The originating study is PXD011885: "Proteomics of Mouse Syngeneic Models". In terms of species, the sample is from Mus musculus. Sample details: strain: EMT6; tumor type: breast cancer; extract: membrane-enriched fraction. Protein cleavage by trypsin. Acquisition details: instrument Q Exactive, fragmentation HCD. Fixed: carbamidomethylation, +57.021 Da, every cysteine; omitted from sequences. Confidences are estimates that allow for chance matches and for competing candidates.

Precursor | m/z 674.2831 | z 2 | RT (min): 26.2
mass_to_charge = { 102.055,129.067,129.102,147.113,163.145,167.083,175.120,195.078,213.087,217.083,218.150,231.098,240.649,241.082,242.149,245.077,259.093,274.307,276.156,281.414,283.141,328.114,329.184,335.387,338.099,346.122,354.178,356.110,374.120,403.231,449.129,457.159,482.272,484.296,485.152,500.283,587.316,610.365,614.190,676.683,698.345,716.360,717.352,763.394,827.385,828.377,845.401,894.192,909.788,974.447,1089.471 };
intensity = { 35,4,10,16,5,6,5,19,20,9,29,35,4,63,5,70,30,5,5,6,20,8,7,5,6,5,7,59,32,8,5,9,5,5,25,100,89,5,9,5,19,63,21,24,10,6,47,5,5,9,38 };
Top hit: EEDEEESPGQAK (confidence 0.99)
PTMs: none; Elemental formula: C53H82N14O27; Error: +3.2 ppm; Matched intensity: 82%; Bond coverage: 9 of 11; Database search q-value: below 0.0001; Source protein: Calreticulin (Calr, P14211); Organism: Mus musculus; Neutral mass: 1346.552 Da
What each peak is: 102.055 is a1; 129.102 is y1-H2O; 147.113 is y1; 217.083 is int. ES; 218.150 is y2; 231.098 is a2; 241.082 is b2-H2O; 245.077 is int. ED; 259.093 is b2; 283.141 is int. PGQ; 329.184 is y3-NH3; 346.122 is a3; 354.178 is int. PGQA; 356.110 is b3-H2O; 374.120 is b3; 403.231 is y4; 485.152 is b4-H2O; 500.283 is y5; 587.316 is y6; 614.190 is b5-H2O; 698.345 is y7-H2O; 716.360 is y7; 827.385 is y8-H2O; 828.377 is y8-NH3; 845.401 is y8; 974.447 is y9; 1089.471 is y10